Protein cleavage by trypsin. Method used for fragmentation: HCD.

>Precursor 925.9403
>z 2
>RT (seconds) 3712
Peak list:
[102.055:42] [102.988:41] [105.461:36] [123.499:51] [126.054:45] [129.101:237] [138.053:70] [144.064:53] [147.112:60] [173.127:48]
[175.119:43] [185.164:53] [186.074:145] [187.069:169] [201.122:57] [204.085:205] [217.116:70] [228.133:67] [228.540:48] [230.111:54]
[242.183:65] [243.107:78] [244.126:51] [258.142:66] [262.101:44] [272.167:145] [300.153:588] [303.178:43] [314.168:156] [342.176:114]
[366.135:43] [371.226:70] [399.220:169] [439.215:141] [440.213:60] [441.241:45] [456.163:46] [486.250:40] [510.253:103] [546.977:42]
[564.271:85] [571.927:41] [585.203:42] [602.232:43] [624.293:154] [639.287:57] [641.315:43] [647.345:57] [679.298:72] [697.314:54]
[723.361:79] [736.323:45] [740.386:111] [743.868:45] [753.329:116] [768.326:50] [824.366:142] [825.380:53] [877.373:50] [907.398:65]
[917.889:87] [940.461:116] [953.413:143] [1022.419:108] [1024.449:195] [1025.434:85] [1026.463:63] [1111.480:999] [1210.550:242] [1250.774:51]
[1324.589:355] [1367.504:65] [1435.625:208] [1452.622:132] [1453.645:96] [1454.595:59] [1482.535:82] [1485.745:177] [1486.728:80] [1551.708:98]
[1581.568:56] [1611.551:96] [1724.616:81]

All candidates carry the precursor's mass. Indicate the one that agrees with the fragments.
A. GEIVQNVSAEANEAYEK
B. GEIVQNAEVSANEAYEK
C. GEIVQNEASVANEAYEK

Answer: A
Matched b and y ion counts: 17 for A, 14 for B and 13 for C.

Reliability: 99%
Peak annotations:
m/z 1111.48: y10
m/z 300.15: b3
m/z 1324.59: y12
m/z 1210.55: y11
m/z 129.10: y1-H2O
m/z 1435.63: y13-NH3
m/z 1024.45: y9
m/z 399.22: b4
m/z 187.07: b2
m/z 624.29: b6-NH3
m/z 953.41: y8
m/z 824.37: y7
m/z 439.22: y3
m/z 753.33: y6
m/z 342.18: internal VQN
m/z 740.39: b7
m/z 510.25: y4
m/z 1551.71: y14
m/z 723.36: b7-NH3
m/z 243.11: internal QN
m/z 371.23: a4
m/z 228.13: internal VQ
m/z 258.14: y2-H2O
m/z 147.11: y1
m/z 639.29: y5
m/z 441.24: internal VQNV
m/z 641.32: b6
m/z 102.06: imm(E)